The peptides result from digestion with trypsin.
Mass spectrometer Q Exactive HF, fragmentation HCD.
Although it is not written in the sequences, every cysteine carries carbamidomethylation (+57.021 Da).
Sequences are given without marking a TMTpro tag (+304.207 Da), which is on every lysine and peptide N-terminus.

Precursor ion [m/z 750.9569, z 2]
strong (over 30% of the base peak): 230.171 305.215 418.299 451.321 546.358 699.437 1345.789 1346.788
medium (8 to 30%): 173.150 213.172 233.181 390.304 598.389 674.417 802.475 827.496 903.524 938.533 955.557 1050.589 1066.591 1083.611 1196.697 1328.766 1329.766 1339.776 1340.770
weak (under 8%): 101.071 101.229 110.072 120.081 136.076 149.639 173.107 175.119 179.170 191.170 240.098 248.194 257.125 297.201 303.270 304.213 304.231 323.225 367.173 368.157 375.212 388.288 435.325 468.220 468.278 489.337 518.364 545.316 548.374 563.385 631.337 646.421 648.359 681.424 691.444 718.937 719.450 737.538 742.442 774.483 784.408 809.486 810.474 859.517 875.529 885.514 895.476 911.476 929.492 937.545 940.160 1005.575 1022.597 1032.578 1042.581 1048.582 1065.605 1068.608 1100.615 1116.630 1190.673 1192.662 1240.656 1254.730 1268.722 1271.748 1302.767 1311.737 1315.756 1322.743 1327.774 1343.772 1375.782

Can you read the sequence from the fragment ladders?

Precursor at m/z 750.9569 and 2+, hence neutral mass 1499.899 Da.

Start at 19.018 (water plus a proton) and follow the y series from the C-terminus:
y1 451.321: +432.303 = K(+304.21)
y2 598.389: +147.068 = F
y3 699.437: +101.048 = T
y4 827.496: +128.059 = Q
y5 955.557: +128.061 = Q
y6 1083.611: +128.054 = Q
From the final y ion to the whole peptide (MH+): 417.30 = L/I with the terminal +304.21

Stepping through the b ions from the N-terminus, beginning from a proton (1.007):
b1 418.299: +417.292 = L/I with the terminal +304.21
b2 546.358: +128.059 = Q
b3 674.417: +128.059 = Q
b4 802.475: +128.058 = Q
b5 903.524: +101.049 = T
b6 1050.589: +147.065 = F
Going from the last b ion to the whole peptide (MH+ minus water): 432.31 = K(+304.21)

With a calculated mass of 1499.896 Da, LQQQTFK is the matched peptide. Note that the steps do not separate L from I.

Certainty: confident
Matched peaks: 101.071 (imm. Q); 120.081 (imm. F); 257.125 (internal QQ); 305.215 (cleaved tag); 390.304 (a1); 418.299 (b1); 451.321 (y1); 518.364 (a2); 546.358 (b2); 598.389 (y2); 646.421 (a3); 674.417 (b3); 681.424 (y3-H2O); 699.437 (y3); 742.442 (prec-NH3++); 774.483 (a4); 802.475 (b4); 809.486 (y4-H2O); 810.474 (y4-NH3); 827.496 (y4); 875.529 (a5); 885.514 (b5-H2O); 903.524 (b5); 937.545 (y5-H2O); 938.533 (y5-NH3); 955.557 (y5); 1022.597 (a6); 1032.578 (b6-H2O); 1050.589 (b6); 1065.605 (y6-H2O); 1066.591 (y6-NH3); 1083.611 (y6)